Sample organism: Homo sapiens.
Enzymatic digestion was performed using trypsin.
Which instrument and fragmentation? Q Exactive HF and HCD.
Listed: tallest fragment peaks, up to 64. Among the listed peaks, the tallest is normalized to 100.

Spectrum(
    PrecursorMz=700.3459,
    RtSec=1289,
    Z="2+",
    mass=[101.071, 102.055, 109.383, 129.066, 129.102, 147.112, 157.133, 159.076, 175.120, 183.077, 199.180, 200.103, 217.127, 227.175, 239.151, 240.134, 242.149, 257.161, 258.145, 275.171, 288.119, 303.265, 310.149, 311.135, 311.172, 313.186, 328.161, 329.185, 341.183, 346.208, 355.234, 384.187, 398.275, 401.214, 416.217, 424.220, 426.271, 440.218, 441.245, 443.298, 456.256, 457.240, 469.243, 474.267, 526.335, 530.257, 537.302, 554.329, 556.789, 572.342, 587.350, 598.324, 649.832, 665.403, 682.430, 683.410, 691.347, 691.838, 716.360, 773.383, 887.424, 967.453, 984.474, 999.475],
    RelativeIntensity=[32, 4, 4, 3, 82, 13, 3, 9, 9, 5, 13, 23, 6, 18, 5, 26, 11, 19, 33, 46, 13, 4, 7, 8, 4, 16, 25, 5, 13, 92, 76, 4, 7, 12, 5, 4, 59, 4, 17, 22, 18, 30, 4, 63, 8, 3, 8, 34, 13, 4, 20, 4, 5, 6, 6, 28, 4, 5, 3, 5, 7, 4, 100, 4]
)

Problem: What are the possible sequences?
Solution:
* TGEKPNGSVEPER: 0.99

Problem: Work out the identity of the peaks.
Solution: y9 (984.474); b3 (288.119); y10^2+ (556.789); y3 (401.214); y1 (175.120); b2 (159.076); y8 (887.424); y7 (773.383); b4 (416.217); prec-NH3^2+ (691.838); y9-NH3 (967.453); prec-H2O^2+ (691.347); y3-NH3 (384.187); b10 (999.475); immonium E (102.055); y4 (530.257); y6 (716.360)

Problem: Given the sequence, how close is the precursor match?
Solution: A theoretical m/z of 700.3442 puts the error at +2.4 ppm.

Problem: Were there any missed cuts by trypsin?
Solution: None were missed.

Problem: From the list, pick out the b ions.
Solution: b2, b3, b4 and b10.

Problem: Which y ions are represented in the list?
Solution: y1, y3, y4, y6, y7, y8, y9 and y10.